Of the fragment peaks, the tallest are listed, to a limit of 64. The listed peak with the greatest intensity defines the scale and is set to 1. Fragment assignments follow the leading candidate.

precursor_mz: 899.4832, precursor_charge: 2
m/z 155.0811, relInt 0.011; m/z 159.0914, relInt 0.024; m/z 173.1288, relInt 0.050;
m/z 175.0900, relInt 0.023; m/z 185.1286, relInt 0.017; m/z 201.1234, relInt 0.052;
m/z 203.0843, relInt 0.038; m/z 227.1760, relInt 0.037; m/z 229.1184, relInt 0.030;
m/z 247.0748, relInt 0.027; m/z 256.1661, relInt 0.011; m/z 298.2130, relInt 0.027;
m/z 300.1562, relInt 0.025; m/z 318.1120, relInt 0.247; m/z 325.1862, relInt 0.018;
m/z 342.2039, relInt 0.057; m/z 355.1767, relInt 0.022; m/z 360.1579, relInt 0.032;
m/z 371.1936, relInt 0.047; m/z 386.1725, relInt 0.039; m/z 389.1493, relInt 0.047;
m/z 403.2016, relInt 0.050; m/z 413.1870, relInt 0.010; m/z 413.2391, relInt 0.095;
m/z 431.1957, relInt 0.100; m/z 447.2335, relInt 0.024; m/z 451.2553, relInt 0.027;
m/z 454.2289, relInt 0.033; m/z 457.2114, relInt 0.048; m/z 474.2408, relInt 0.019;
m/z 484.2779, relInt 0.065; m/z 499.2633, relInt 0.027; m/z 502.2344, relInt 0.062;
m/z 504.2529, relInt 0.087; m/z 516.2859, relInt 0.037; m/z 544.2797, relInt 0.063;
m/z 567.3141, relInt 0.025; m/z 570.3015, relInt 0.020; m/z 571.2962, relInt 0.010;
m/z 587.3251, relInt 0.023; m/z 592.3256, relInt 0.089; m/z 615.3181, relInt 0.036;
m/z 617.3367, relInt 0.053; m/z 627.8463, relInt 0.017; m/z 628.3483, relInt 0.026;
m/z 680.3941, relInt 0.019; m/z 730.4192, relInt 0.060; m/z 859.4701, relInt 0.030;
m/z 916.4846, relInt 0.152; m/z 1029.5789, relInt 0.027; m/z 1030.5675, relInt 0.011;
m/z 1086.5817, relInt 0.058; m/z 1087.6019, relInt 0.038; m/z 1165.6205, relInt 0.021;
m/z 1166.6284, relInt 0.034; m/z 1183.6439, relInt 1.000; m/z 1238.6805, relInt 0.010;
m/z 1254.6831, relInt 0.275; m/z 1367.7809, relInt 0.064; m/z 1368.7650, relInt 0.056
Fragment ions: 155.0811 (internal PG), 175.0900 (a2), 185.1286 (internal LA), 201.1234 (internal DL-CO), 203.0843 (b2), 227.1760 (internal LL), 229.1184 (internal DL), 247.0748 (internal MD), 298.2130 (internal LLA), 300.1562 (internal IGE), 318.1120 (b3), 325.1862 (internal PGIG), 342.2039 (internal DLL), 360.1579 (internal MDL), 403.2016 (a4), 413.1870 (b4-H2O), 413.2391 (internal DLLA), 431.1957 (b4), 447.2335 (y4), 454.2289 (internal PGIGE), 504.2529 (y5), 516.2859 (a5), 544.2797 (b5), 567.3141 (internal PGIGEI), 587.3251 (a6), 592.3256 (y12++), 615.3181 (b6), 617.3367 (y6), 627.8463 (y13++), 628.3483 (y13++ 13C), 730.4192 (y7), 859.4701 (y8), 916.4846 (y9), 1029.5789 (y10), 1086.5817 (y11), 1166.6284 (y12-NH3), 1183.6439 (y12), 1254.6831 (y13)
Top candidate: AMDLLAPGIGEIIGGSQR [0.99]
Formula: C77H132N22O25S; Calculated monoisotopic mass: 1796.9455 Da; Share of listed intensity explained: 81%; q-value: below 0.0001; Protein match: Asparagine--tRNA ligase (asnS, A0A150WFH3); Protein positions: 376-393; Neutral mass: 1796.952 Da; Stretches of unproven order: A1-M2, G15-R18

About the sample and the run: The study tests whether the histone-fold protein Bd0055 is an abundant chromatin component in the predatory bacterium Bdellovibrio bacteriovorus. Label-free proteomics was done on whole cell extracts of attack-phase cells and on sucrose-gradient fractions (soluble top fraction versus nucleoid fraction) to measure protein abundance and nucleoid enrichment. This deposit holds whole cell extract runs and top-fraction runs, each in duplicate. Conditions of this sample: organism: Bdellovibrio bacteriovorus; material: cells; extract: whole cell extract; method: Q Exactive, HCD, 120 min gradient. Digested with trypsin. Fragmentation technique: HCD.